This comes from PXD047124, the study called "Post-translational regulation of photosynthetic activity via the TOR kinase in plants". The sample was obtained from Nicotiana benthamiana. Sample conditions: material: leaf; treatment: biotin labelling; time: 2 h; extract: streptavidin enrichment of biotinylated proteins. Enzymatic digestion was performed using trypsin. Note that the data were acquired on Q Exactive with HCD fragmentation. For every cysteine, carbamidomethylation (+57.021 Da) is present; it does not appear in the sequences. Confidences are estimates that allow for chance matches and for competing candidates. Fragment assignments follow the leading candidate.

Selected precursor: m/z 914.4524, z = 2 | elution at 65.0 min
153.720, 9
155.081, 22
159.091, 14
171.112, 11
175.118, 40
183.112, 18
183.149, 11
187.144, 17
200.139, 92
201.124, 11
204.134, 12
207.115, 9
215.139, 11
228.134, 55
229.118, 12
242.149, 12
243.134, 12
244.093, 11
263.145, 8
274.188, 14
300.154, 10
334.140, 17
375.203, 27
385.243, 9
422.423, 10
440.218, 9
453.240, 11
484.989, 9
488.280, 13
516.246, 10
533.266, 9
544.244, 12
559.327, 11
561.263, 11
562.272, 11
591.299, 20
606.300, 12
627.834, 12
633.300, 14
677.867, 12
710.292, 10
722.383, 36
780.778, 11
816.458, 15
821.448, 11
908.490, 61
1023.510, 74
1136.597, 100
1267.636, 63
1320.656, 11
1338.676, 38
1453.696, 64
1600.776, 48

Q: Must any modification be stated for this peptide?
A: None to report.

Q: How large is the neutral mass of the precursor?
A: Subtract 1.00728 from the m/z and multiply the result by 2: 1826.890 Da.

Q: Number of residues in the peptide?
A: 16 residues long.

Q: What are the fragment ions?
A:
175.118	y1
200.139	a2
201.124	int. LD-CO
215.139	int. LE-CO
228.134	b2
229.118	int. LD
243.134	int. LE
334.140	int. FDA
375.203	b3
488.280	y4
544.244	b5-NH3
559.327	y5
561.263	b5
722.383	y6
821.448	y7
908.490	y8
1023.510	y9
1136.597	y10
1267.636	y11
1320.656	y12-H2O
1338.676	y12
1453.696	y13
1600.776	y14

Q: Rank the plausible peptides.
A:
  NLFDAMLDSVYAALER, 0.99